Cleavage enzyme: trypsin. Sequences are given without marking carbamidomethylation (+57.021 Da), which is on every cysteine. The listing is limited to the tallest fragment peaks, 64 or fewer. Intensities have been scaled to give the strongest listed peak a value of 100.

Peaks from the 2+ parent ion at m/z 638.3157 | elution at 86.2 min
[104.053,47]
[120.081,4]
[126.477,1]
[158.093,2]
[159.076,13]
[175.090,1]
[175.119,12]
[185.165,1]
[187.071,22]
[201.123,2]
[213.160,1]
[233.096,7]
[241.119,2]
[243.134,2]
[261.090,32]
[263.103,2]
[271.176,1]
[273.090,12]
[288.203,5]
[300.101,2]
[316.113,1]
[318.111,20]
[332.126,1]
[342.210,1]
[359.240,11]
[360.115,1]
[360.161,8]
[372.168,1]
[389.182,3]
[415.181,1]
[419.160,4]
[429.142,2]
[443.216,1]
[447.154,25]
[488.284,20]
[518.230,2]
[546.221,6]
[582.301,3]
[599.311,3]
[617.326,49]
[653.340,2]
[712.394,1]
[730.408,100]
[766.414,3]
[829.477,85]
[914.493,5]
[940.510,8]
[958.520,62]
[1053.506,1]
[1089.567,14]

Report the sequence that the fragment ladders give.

For the precursor at m/z 638.3157 in charge state 2+, the neutral mass is 1274.617 Da.

y series | from C-terminus | start H2O + H+ (19.018):
y1 175.119: +156.101 = R
y2 288.203: +113.084 = L/I
y3 359.240: +71.037 = A
y4 488.284: +129.044 = E
y5 617.326: +129.042 = E
y6 730.408: +113.082 = L/I
y7 829.477: +99.069 = V
y8 958.520: +129.043 = E
y9 1089.567: +131.047 = M
Step from the last y ion to MH+: 186.06 = possibly A + D, or E + G

Here is the b series, read from the N-terminus and starting from a proton (1.007):
b 187.071: +186.064 = possibly W, or A + D, or E + G
b 318.111: +131.040 = M
b 447.154: +129.043 = E
b 546.221: +99.067 = V

Partial sequence: [186.064]MEVLEEALR. Read L as L or I.

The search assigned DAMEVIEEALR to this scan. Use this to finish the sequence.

DA accounts for the 186.064 gap (calc. 186.064).
Its calculated mass is 1274.618 Da, and the precursor gives 1274.617.

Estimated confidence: very high, 99%
Annotation: y1 175.119 | y2 288.203 | y3 359.240 | y4 488.284 | y5 617.326 | y6 730.408 | y7 829.477 | y8 958.520 | y9 1089.567 | b2 187.071 | b3 318.111 | b4 447.154 | b5 546.221 | y1-NH3 158.093 | y2-NH3 271.176 | y3-NH3 342.210 | y5-H2O 599.311 | y6-H2O 712.394 | y8-H2O 940.510 | b3-H2O 300.101 | b4-H2O 429.142 | a2 159.076 | a4 419.160 | a5 518.230 | VI-CO internal 185.165 | VI internal 213.160 | ME-CO internal 233.096 | IE internal 243.134 | ME internal 261.090 | AME internal 332.126 | MEV internal 360.161 | IEEA internal 443.216 | imm. M 104.053